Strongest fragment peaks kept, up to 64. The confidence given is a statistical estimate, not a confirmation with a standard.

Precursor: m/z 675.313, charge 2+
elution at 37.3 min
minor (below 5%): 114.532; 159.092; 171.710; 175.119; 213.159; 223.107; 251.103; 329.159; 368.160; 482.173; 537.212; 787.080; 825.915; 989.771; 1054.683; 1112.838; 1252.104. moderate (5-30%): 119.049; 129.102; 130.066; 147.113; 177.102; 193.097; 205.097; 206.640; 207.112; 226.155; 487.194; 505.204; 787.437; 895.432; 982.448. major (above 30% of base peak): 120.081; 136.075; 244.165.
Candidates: {"FGYSFQNFDPK": "99%"}
Formula: C65H84N14O18 | Explained intensity: 76% | Bonds covered: 5 of 10 | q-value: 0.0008 | Source protein: Large ribosomal subunit protein uL22 (rpl22, Q8U003) | Position in protein: 5-15 | Taxon: Pyrococcus furiosus | Precursor neutral mass: 1348.611 Da | Order not shown by the fragments: F1-G2, F5-D9
What each peak is:
| m/z | ion |
|---|---|
| 136.075 | imm. Y |
| 120.081 | imm. F |
| 244.165 | y2 |
| 205.097 | b2 |
| 129.102 | y1-H2O |
| 147.113 | y1 |
| 226.155 | y2-H2O |
| 895.432 | y7 |
| 505.204 | QNFD internal |
| 177.102 | a2 |
| 368.160 | b3 |
| 251.103 | YS internal |
| 223.107 | YS-CO internal |

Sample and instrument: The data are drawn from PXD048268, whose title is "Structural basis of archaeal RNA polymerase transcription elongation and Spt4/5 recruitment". Sample: Pyrococcus furiosus. Structure-function study of archaeal RNA polymerase and Spt4/5 in Pyrococcus furiosus. Affinity purification-mass spectrometry compared His-tagged RNA polymerase (rpoD-tagged strain) pulldowns with a His-tag-only control strain to identify interacting proteins, four replicates each. Experimental condition: material: His-tag affinity eluate from cell lysate; genotype: His-tagged rpoD (RNA polymerase subunit D); treatment: pulldown bait: His-tagged RNA polymerase; time: 12 hours growth; medium: half-strength SME with yeast extract, peptone, pyruvate; setting: 95 °C, anaerobic. Digest: trypsin. The instrument used was Q Exactive HF.